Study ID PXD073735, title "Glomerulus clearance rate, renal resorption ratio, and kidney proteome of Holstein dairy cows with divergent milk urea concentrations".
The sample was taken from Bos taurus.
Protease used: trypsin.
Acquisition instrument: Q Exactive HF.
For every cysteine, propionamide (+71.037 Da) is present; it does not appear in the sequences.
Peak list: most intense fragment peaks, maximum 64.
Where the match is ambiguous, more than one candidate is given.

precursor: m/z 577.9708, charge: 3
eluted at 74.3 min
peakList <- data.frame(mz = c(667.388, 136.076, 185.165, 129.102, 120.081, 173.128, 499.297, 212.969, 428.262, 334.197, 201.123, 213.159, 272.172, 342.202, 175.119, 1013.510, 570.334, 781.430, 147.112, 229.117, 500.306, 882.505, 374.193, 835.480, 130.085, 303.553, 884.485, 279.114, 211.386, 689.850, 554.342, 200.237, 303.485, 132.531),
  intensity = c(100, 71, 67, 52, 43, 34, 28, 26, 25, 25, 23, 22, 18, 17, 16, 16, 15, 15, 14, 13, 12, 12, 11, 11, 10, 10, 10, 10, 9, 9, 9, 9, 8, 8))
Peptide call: LVEVMFMTNPAVQPR
Confidence in the match: 99%
Molecular formula: C77H126N20O21S2
Theoretical neutral mass: 1730.8848 Da
Intensity explained: 55%
Bond coverage: 9 of 14
Protein: Ubiquitin conjugation factor E4 (UBE4B, A6QNS2)
Assignments: F immonium 120.081, y_1 175.119, a_2 185.165, int. VE-CO 201.123, b_2 213.159, int. VE 229.117, y_2 272.172, int. MF 279.114, y_6(2+) 334.197, b_3 342.202, y_4 499.297, y_5 570.334, y_6 667.388, y_7 781.430, y_9 1013.510